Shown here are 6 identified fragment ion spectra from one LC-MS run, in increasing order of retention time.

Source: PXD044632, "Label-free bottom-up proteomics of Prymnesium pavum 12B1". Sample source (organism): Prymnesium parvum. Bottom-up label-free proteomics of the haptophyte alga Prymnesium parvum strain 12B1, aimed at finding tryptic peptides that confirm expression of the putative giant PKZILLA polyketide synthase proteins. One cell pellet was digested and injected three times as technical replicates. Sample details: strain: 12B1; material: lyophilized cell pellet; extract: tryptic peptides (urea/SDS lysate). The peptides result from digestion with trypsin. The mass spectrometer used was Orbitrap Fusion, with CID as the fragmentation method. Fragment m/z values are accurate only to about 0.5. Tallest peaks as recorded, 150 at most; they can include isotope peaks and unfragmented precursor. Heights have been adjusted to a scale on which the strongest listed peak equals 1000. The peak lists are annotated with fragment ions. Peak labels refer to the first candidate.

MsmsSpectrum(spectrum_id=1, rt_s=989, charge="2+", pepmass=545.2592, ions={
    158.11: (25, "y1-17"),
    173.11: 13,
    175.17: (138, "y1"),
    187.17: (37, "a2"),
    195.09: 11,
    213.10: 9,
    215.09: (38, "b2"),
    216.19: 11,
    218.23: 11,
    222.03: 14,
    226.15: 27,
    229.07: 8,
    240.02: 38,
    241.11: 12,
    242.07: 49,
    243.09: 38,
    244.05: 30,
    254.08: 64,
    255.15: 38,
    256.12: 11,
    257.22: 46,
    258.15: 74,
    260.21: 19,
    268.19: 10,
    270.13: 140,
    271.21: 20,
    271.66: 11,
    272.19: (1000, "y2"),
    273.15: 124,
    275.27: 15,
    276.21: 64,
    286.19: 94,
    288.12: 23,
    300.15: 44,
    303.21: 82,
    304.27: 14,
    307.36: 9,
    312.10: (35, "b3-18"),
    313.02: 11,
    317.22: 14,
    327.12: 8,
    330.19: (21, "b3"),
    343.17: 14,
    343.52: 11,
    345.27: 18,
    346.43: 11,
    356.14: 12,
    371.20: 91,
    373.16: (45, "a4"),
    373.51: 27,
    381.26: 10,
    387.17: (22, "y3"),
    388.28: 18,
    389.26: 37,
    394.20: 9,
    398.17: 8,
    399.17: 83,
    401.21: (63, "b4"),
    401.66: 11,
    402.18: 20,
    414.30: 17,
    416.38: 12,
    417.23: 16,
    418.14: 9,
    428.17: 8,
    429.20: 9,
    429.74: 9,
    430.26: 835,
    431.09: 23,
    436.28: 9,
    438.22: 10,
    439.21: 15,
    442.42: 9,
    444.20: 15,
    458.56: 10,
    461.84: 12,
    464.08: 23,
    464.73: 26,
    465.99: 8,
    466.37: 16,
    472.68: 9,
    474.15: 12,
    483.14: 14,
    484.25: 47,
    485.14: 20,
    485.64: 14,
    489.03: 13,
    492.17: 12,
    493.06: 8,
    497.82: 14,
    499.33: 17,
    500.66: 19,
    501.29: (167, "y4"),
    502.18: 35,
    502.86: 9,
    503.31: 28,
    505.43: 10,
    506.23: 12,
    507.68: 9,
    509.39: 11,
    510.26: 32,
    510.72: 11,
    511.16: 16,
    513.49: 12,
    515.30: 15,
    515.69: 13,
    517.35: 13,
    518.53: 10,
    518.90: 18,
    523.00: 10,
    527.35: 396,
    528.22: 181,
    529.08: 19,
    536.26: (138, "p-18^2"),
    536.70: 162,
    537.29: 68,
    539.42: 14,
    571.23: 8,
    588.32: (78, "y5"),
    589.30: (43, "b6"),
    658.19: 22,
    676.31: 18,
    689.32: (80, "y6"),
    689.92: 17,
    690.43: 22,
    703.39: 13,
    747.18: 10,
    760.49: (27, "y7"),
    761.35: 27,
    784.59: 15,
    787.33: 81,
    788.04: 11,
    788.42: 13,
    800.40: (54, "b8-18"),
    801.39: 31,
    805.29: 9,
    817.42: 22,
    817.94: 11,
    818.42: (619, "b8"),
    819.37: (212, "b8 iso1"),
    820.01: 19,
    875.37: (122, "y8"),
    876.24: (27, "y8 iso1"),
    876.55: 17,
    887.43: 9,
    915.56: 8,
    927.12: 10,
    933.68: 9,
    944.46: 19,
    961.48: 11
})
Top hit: LTDATSNDPR, 0.99
Formula: C43H72N14O19 | Theoretical neutral mass: 1088.5098 Da | Protein match: ENTH domain-containing protein (AB1Y20_016550, A0AB34ID40) | Protein's organism: Prymnesium parvum | Measured neutral mass: 1088.504 Da

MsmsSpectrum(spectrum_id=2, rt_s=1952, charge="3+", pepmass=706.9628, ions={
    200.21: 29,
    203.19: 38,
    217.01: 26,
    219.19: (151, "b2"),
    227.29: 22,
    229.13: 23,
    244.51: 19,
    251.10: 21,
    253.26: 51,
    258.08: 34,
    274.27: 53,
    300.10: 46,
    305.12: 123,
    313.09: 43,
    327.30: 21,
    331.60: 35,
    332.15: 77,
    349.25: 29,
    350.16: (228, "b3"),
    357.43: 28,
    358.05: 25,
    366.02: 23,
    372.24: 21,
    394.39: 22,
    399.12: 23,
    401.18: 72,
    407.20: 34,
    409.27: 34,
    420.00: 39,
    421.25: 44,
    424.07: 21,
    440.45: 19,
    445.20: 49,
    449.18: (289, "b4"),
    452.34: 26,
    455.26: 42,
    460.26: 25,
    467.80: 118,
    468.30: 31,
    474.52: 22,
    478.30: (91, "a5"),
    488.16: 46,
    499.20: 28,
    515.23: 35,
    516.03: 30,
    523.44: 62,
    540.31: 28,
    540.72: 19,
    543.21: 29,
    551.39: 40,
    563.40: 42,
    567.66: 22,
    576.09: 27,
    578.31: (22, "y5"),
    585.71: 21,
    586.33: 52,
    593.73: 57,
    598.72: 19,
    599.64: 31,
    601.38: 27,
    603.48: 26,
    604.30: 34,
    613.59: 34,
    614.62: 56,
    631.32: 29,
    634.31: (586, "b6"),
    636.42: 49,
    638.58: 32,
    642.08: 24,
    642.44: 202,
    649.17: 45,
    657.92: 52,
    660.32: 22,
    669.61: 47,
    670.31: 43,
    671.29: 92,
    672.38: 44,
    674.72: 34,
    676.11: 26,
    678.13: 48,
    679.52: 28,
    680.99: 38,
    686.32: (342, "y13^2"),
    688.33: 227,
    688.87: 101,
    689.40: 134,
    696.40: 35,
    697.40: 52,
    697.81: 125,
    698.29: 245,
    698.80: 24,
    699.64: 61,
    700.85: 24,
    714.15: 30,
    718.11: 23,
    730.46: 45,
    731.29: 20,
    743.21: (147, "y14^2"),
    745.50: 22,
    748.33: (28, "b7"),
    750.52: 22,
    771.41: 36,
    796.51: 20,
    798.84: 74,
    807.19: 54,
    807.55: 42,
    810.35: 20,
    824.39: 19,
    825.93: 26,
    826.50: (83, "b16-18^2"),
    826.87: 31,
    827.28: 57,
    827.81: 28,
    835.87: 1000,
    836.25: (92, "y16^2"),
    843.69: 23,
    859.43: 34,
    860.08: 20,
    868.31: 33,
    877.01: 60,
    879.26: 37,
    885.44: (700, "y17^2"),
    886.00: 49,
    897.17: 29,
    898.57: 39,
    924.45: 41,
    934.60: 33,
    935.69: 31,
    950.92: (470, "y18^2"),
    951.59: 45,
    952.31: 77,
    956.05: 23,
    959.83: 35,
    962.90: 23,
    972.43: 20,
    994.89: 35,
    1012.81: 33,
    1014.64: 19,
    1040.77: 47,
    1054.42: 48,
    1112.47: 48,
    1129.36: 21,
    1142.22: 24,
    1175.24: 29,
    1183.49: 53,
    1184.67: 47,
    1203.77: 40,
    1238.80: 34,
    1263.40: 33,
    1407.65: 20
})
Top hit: SMMVGQNGQGNQGHDQSMGR, 0.99
Formula: C80H131N31O31S3 | Theoretical neutral mass: 2117.8789 Da | Protein match: Protein krueppel (AB1Y20_022924, A0AB34JFL2) | Protein's organism: Prymnesium parvum | Measured neutral mass: 2117.867 Da

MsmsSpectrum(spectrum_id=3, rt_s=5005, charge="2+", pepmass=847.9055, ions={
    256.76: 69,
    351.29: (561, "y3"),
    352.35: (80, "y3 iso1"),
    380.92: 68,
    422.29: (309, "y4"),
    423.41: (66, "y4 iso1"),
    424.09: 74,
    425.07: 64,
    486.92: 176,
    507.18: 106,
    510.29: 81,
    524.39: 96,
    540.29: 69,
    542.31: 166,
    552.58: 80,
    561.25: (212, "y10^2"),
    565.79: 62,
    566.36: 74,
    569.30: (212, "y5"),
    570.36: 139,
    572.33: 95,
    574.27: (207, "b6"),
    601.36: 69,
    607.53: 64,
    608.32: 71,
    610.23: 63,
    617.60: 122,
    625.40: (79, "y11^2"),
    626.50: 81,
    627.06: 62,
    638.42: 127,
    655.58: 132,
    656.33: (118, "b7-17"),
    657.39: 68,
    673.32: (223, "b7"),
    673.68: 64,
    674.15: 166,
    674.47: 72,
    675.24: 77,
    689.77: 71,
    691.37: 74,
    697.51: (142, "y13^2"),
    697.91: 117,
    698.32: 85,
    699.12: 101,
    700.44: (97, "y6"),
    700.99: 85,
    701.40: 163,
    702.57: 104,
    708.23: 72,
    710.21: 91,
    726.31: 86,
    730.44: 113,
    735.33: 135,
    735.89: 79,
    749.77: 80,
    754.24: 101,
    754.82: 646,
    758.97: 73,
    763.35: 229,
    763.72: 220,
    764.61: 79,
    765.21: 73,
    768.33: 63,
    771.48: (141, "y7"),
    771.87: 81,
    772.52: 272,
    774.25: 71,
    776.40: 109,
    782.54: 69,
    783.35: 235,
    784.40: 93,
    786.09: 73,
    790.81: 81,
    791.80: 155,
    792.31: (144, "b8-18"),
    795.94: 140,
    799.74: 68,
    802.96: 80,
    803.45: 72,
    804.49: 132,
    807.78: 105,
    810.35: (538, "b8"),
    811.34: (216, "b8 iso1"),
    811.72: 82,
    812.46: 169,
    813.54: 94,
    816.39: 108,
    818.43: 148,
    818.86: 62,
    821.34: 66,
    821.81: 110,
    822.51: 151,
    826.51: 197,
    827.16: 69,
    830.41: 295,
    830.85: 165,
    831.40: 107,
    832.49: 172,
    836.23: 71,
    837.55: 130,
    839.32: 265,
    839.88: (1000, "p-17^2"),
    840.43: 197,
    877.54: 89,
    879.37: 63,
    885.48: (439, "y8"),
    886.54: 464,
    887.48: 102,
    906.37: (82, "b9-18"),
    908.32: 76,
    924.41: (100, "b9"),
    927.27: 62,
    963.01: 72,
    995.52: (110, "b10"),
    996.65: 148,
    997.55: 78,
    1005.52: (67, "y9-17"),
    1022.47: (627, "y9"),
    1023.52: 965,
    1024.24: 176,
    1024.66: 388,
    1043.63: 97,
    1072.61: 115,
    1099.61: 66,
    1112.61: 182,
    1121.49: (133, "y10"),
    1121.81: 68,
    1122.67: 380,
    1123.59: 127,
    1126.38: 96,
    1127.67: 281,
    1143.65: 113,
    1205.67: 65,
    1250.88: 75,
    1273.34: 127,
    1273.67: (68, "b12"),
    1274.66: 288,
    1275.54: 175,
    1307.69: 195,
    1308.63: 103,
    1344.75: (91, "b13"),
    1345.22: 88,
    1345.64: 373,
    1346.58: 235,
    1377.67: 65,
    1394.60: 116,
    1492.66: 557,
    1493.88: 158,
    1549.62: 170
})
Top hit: LGMSGQVHNAMFAFGK, 0.99
Formula: C75H115N21O20S2 | Theoretical neutral mass: 1693.8069 Da | Protein match: GS catalytic domain-containing protein (AB1Y20_014018, A0AB34II45) | Protein's organism: Prymnesium parvum | Measured neutral mass: 1693.796 Da

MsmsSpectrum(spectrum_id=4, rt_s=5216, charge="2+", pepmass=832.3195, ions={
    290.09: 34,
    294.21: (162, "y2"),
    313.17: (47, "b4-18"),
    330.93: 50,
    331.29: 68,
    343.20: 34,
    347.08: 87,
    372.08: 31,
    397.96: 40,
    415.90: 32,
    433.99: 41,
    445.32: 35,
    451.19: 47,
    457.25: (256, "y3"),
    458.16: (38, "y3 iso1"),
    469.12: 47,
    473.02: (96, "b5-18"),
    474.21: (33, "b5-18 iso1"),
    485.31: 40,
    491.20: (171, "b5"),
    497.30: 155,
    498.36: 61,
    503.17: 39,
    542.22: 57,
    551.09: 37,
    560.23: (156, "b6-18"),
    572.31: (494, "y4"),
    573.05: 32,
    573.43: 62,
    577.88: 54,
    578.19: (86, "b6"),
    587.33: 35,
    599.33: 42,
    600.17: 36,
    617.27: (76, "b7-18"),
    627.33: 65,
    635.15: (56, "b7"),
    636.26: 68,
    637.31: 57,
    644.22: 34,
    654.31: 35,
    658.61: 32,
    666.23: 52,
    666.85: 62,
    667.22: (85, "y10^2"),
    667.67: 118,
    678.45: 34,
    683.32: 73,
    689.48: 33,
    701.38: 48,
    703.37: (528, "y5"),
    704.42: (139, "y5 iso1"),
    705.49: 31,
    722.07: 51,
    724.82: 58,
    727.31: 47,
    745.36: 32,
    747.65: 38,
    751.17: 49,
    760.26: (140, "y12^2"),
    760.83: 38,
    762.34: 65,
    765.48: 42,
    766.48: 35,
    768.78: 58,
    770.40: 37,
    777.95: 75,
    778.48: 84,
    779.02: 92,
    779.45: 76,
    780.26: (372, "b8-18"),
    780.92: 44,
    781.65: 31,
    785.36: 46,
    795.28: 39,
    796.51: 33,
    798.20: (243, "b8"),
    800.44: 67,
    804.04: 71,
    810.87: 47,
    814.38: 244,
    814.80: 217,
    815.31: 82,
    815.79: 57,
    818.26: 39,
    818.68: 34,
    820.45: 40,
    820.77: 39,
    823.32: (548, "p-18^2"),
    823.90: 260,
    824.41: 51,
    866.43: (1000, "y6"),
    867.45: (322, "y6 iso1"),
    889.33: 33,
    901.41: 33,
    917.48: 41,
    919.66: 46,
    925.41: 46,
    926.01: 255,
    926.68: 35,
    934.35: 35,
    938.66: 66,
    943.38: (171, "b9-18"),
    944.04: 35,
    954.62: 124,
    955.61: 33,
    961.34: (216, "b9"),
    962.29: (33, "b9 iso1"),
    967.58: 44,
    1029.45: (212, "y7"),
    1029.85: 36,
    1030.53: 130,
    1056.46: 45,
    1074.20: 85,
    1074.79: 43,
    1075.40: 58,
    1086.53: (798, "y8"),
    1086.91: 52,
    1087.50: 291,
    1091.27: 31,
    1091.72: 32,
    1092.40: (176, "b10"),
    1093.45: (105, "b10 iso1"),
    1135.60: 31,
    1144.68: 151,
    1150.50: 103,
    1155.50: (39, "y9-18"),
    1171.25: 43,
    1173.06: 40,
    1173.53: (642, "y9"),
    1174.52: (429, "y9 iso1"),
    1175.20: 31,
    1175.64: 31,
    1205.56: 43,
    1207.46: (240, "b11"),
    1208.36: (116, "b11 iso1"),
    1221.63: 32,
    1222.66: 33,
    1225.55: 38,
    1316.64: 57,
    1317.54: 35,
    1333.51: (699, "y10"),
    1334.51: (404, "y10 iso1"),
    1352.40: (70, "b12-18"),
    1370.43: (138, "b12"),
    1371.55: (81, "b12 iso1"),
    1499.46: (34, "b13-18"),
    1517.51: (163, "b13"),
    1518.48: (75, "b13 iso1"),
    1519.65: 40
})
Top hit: GSGEC(+57.02)SGYYMDYFK, 0.99
Formula: C73H98N16O25S2 | Theoretical neutral mass: 1662.6330 Da | Protein match: Ubiquinol-cytochrome C reductase hinge domain-containing protein (AB1Y20_020335, A0AB34JTB6) | Protein's organism: Prymnesium parvum | Measured neutral mass: 1662.624 Da

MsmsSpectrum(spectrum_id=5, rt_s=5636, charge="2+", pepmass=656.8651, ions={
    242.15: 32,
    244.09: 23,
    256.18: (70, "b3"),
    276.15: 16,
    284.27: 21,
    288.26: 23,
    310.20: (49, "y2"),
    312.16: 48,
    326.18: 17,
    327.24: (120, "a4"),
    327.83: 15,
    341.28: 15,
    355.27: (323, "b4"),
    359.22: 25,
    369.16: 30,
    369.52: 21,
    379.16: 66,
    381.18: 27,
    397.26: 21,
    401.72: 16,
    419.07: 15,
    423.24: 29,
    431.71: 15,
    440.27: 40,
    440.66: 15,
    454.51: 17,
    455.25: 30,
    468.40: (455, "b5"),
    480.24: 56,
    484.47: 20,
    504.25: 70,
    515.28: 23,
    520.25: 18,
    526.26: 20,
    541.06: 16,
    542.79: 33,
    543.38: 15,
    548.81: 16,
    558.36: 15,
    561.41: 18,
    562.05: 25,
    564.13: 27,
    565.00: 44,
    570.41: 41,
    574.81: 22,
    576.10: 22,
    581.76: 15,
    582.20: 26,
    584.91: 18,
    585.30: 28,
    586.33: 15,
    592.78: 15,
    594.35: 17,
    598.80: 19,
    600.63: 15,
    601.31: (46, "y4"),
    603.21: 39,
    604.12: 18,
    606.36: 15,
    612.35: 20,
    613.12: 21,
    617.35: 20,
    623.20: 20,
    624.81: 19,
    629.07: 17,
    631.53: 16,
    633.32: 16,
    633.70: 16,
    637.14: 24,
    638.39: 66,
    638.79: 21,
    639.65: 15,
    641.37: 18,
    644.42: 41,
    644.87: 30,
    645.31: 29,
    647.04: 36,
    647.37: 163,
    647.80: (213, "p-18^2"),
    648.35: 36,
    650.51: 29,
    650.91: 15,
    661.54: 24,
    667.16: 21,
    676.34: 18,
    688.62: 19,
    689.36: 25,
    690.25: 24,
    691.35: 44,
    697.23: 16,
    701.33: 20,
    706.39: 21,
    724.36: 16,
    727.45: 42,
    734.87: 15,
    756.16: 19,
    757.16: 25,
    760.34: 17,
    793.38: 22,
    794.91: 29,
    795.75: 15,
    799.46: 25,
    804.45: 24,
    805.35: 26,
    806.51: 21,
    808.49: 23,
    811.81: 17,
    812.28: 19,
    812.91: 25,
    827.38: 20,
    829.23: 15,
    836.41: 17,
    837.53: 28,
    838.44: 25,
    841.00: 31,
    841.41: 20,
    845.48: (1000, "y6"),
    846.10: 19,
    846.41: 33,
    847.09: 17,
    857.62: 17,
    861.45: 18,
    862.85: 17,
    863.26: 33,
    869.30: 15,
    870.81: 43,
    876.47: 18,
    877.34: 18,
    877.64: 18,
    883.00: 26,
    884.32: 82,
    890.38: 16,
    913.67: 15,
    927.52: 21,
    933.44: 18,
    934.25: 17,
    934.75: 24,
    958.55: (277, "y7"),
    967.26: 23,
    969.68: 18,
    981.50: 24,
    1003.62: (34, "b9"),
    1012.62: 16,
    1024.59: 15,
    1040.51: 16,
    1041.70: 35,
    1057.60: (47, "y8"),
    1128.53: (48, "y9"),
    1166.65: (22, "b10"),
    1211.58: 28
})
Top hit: IAAVIPFYQYK, 0.99
Formula: C66H97N13O15 | Theoretical neutral mass: 1311.7227 Da | Protein match: adenine phosphoribosyltransferase (AB1Y20_000672, A0AB34K9S2) | Protein's organism: Prymnesium parvum | Measured neutral mass: 1311.716 Da

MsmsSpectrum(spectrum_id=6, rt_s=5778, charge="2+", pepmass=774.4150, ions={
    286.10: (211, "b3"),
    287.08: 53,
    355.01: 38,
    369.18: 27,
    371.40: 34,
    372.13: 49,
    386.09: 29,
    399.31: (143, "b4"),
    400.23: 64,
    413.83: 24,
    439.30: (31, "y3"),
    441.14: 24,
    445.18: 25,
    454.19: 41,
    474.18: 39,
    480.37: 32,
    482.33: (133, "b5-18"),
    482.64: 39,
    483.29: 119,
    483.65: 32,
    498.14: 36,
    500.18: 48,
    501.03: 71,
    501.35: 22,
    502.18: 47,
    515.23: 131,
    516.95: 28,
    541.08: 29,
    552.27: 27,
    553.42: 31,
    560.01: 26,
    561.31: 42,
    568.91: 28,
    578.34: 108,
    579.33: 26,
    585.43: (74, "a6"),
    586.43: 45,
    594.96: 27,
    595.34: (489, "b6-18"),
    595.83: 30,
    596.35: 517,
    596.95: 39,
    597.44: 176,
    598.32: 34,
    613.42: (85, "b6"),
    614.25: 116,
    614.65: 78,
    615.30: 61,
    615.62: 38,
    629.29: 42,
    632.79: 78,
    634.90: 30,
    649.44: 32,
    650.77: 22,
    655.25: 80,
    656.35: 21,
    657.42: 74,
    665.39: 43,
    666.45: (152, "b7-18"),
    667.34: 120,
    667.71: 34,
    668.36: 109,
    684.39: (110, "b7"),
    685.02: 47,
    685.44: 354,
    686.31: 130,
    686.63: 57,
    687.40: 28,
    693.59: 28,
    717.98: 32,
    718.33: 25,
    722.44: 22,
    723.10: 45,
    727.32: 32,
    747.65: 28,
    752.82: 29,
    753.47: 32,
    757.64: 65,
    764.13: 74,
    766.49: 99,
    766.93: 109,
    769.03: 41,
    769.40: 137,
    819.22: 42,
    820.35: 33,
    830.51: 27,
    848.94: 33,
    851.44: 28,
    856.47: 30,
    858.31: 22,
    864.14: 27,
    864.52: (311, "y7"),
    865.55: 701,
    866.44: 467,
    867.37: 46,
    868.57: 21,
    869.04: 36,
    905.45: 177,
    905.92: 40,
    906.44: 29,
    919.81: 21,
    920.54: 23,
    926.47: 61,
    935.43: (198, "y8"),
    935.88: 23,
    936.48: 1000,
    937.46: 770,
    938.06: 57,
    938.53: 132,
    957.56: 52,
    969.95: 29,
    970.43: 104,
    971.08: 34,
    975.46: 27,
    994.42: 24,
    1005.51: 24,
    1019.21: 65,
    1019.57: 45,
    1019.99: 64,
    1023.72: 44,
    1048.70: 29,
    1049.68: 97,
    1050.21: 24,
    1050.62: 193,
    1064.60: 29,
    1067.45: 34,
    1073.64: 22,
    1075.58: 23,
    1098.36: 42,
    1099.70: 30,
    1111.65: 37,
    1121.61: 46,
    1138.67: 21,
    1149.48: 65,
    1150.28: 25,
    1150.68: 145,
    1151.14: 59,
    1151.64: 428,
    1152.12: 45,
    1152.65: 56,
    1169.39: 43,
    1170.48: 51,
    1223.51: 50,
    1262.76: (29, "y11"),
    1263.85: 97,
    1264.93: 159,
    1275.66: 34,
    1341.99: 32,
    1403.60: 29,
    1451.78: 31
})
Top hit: DGIITIAPLNTYEK, 0.90
Formula: C70H114N16O23 | Theoretical neutral mass: 1546.8243 Da | Measured neutral mass: 1546.815 Da